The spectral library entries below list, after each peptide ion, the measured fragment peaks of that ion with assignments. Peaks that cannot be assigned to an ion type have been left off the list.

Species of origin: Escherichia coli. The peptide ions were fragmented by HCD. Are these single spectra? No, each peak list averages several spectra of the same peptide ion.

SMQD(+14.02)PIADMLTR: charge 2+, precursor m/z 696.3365
[101.071,480] = immonium Q
[104.053,64] = immonium M
[175.119,142] = y1
[191.085,345] = a2
[219.080,201] = b2
[276.166,37] = y2
[282.182,25] = internal-PIA
[347.138,201] = b3
[389.248,45] = y3
[397.209,42] = internal-PIAD
[458.749,107] = y8++
[476.180,85] = b4
[520.291,167] = y4
[578.297,56] = y10-H2O++
[635.318,101] = y5
[706.355,176] = y6
[819.440,58] = y7
[899.465,26] = y8-NH3
[916.490,999] = y8
[1027.528,32] = y9-H2O
[1045.535,180] = y9
[1156.570,56] = y10-NH3
[1173.592,76] = y10
P(correct): 0.99

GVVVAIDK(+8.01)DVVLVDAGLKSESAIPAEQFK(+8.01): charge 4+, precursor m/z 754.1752
[101.071,59] = immonium Q
[102.055,37] = immonium E
[120.080,222] = immonium F
[129.065,38] = internal-AG
[129.102,156] = a2
[137.116,452] = y1-H2O
[141.102,330] = internal-PA-CO
[155.126,92] = y1
[157.096,161] = b2
[157.133,53] = internal-AI-CO
[159.076,32] = internal-SA
[169.096,220] = internal-PA
[171.148,72] = internal-VV-CO
[185.127,100] = internal-AI
[187.071,44] = internal-DA
[199.143,53] = internal-VV
[201.086,46] = internal-AE
[211.143,91] = internal-IP
[240.097,53] = internal-EQ-H2O
[244.092,108] = internal-DAG
[256.164,269] = b3
[258.107,74] = internal-EQ
[270.180,49] = internal-VVA
[298.138,200] = internal-PAE
[302.194,140] = y2
[314.169,34] = internal-DVV
[327.237,35] = a4
[328.185,34] = internal-LVD
[329.144,74] = internal-AEQ
[355.233,83] = b4
[357.175,72] = internal-DAGL
[364.195,220] = y6++
[375.150,35] = internal-SESA
[398.274,42] = a5
[412.242,98] = y3-H2O
[413.225,137] = y3-NH3
[426.197,225] = internal-PAEQ
[426.269,146] = b5
[430.252,97] = y3
[539.353,69] = b6
[541.285,66] = y4-H2O
[559.295,105] = y4
[573.265,88] = internal-PAEQF
[630.331,201] = y5
[709.372,42] = y6-H2O
[710.358,41] = y6-NH3
[727.383,999] = y6
[840.469,39] = y7
[905.515,219] = b9
[1004.583,223] = b10
[1103.652,159] = b11
[1214.609,51] = y11
[1216.731,39] = b12
P(correct): 0.99

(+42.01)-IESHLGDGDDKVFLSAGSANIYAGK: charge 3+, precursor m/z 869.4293
[102.055,80] = immonium E
[110.072,266] = immonium H
[120.081,239] = immonium F
[128.107,285] = a1
[129.102,491] = y1-H2O
[130.086,138] = y1-NH3
[136.076,309] = immonium Y
[147.113,184] = y1
[171.113,81] = internal-LG
[186.123,62] = y2-H2O
[204.135,204] = y2
[225.098,63] = internal-SH
[233.164,125] = internal-FL-CO
[244.129,71] = internal-DK
[257.149,81] = a2
[261.158,72] = internal-FL
[267.133,98] = b2-H2O
[275.171,220] = y3
[285.144,111] = b2
[419.222,98] = internal-FLSA
[438.236,335] = y4
[491.227,140] = b4-H2O
[509.235,353] = b4
[594.319,74] = a5
[596.264,126] = b11-H2O++
[605.273,115] = b11++
[622.320,272] = b5
[645.806,169] = b12-H2O++
[654.805,287] = b12++
[679.331,89] = b6
[719.840,80] = b13-NH3++
[728.336,188] = b13++
[736.384,118] = y7
[776.370,92] = b7-H2O
[784.878,169] = b14++
[794.368,157] = b7
[806.411,63] = y8-NH3
[819.389,102] = b15-H2O++
[823.424,179] = y8
[828.398,99] = b15++
[854.905,84] = b16-H2O++
[862.443,154] = y9-H2O
[863.429,276] = precursor-H2O+++
[880.451,686] = y9
[951.489,419] = y10
[966.415,139] = b9
[984.468,66] = y20-NH3++
[992.986,224] = y20++
[1019.467,66] = b20-H2O++
[1028.463,122] = b20++
[1038.521,999] = y11
[1040.517,114] = y21-H2O++
[1049.535,147] = y21++
[1081.439,229] = b10
[1151.612,376] = y12
[1161.580,166] = y23++
[1162.065,124] = y23++ iso1
[1209.525,117] = b11
[1298.667,360] = y13
[1397.714,70] = y14
P(correct): 0.99